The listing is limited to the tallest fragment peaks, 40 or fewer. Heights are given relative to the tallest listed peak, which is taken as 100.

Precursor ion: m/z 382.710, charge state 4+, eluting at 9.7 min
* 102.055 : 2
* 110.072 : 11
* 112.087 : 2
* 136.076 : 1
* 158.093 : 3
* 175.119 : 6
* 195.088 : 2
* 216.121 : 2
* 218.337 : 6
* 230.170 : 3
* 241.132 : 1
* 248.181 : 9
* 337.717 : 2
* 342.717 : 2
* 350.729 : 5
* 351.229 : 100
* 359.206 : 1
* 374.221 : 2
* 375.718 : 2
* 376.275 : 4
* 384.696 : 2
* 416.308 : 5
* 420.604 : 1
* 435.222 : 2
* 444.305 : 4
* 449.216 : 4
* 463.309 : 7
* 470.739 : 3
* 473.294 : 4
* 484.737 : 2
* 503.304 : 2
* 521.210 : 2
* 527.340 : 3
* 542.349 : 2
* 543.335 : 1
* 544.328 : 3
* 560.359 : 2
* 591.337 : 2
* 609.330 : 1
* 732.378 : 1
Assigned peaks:
m/z 376.275: y_1+
m/z 463.309: y_2+
m/z 560.359: y_3+
m/z 384.696: b_6++
m/z 449.216: b_7++
m/z 484.737: b_8++
m/z 542.349: y_3-H2O+
m/z 543.335: y_3-NH3+
m/z 102.055: imm. E
m/z 110.072: imm. H
m/z 230.170: tag ion
First choice: [TMT6plex]-HGDAASEAPSK[TMT6plex] [secure]
Theoretical neutral mass: 1526.8095 Da
Backbone bonds with an ion: 5 of 10
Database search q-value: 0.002
Source protein: Chromogranin-A (Chga, P10354)
Residues: 132-142
Organism: Rattus norvegicus
Measured neutral mass: 1526.811 Da

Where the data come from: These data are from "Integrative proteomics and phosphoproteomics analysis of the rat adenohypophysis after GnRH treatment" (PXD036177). The sample was taken from Rattus norvegicus. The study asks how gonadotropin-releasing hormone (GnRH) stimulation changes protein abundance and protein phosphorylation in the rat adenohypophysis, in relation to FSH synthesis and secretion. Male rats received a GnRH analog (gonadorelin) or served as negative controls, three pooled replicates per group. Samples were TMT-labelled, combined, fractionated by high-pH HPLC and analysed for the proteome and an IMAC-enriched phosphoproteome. Sample details: material: adenohypophysis; multiplexed conditions: negative control and GnRH (gonadorelin) treated. Protease used: trypsin. Fragmentation was carried out by HCD, with Q Exactive HF as the instrument.